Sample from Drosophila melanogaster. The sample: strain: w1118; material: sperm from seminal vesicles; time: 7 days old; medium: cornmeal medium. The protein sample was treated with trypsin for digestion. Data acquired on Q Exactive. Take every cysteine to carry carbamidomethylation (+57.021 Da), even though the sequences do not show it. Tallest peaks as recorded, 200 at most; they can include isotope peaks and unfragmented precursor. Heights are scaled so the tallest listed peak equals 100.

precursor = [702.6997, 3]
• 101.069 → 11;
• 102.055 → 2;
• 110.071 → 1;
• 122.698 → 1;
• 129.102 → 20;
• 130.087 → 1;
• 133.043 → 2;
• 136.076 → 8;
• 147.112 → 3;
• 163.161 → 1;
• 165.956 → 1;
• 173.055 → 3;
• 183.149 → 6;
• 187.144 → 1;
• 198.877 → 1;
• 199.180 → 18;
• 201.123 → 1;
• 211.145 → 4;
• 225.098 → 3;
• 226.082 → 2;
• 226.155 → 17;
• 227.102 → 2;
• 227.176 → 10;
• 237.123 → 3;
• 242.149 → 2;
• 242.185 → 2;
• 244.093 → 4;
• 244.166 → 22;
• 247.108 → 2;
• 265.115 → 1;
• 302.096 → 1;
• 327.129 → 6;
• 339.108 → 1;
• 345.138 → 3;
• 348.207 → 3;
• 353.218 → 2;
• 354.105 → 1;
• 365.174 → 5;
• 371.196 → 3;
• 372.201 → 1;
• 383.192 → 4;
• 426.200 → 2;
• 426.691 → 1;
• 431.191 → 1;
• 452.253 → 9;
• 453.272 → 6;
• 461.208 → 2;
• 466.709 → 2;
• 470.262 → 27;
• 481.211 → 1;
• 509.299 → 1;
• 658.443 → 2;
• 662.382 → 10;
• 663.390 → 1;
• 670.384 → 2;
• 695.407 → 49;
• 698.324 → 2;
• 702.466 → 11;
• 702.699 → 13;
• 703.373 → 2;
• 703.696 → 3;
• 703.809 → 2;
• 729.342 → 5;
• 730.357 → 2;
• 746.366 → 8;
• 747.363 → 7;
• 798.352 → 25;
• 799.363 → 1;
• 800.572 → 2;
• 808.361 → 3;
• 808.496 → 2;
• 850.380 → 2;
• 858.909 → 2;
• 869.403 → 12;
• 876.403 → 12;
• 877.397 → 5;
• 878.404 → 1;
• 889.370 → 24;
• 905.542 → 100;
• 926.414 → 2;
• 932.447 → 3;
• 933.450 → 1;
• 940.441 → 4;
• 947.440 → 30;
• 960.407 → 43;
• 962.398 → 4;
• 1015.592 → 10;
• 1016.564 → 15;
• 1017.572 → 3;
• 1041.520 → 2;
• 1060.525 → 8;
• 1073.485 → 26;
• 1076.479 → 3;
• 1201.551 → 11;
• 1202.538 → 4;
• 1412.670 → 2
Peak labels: 147.112 = y1 +K; 244.166 = y2 +P; 470.262 = y4 +PE; 695.407 = y6 +PK; 348.207 = y6^2; 808.496 = y7 +L; 905.542 = y8 +P; 453.272 = y8^2; 242.185 = b2 +KL; 729.342 = b6; 365.174 = b6^2; 889.370 = b7 +C; 960.407 = b8 +A; 1073.485 = b9 +L; 1201.551 = b10 +Q; 129.102 = y1-18; 130.087 = y1-17; 226.155 = y2-18; 452.253 = y4-18; 1015.592 = y9-18; 1016.564 = y9-17; 353.218 = b3-18; 746.366 = b13-17^2; 702.699 = precursor^3; 183.149 = int PL-28; 211.145 = int PL; 226.082 = int EN-18; 227.102 = int PE; 242.149 = int LQ; 244.093 = int EN; 662.382 = int PLPKPE; 101.069 = imm. Q; 102.055 = imm. E; 133.043 = imm. C(cam); 663.390 = int PLPKPE isotope; 1017.572 = y9-17 isotope
Best match: KLEDENCALQPLPKPEPK (prob. 99%)
Elemental formula: C92H152N24O30S
Calculated monoisotopic mass: 2105.0827 Da
Precursor mass error: -2.6 ppm
Intensity explained: 66%
Bond coverage: 11 of 17
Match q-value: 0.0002
Measured neutral mass: 2105.077 Da
Residues whose order the peaks leave open: K1-L2, E3-N6, P13-K14, P15-E16